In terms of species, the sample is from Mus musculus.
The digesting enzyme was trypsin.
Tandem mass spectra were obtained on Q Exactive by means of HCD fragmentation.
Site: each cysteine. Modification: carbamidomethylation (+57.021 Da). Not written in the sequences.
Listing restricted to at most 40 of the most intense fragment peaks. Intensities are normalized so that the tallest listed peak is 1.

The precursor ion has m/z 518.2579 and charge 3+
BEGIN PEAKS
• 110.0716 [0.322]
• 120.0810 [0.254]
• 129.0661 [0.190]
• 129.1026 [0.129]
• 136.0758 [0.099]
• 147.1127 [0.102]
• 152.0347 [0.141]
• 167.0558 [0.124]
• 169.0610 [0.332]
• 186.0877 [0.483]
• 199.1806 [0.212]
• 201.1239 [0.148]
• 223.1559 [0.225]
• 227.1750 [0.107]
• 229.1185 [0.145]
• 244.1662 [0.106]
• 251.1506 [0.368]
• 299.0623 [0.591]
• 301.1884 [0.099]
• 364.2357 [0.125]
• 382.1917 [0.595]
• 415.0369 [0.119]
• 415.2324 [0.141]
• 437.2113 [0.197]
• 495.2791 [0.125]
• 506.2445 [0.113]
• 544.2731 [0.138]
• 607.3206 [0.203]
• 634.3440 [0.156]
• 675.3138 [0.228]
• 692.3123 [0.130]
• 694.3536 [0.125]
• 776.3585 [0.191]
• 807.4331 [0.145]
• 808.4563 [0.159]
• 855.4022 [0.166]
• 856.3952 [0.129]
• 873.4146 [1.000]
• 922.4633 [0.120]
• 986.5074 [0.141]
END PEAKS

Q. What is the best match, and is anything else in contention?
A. GQMLHIPTMENGPK 0.99

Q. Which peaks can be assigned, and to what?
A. {"147.1127": "y1", "244.1662": "y2", "301.1884": "y3", "415.2324": "y4", "544.2731": "y5", "675.3138": "y6", "776.3585": "y7", "873.4146": "y8", "437.2113": "y8²⁺", "986.5074": "y9", "186.0877": "b2", "129.1026": "y1-H2O", "855.4022": "y8-H2O", "856.3952": "y8-NH3", "169.0610": "b2-NH3", "223.1559": "internal LH-CO", "251.1506": "internal LH", "364.2357": "internal LHI", "382.1917": "internal MLH", "495.2791": "internal MLHI", "110.0716": "immonium H"}

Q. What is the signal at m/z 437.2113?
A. Ion: y8²⁺. m/z: 437.2113. Corresponds to the last 8 residues (PTMENGPK), charge 2+.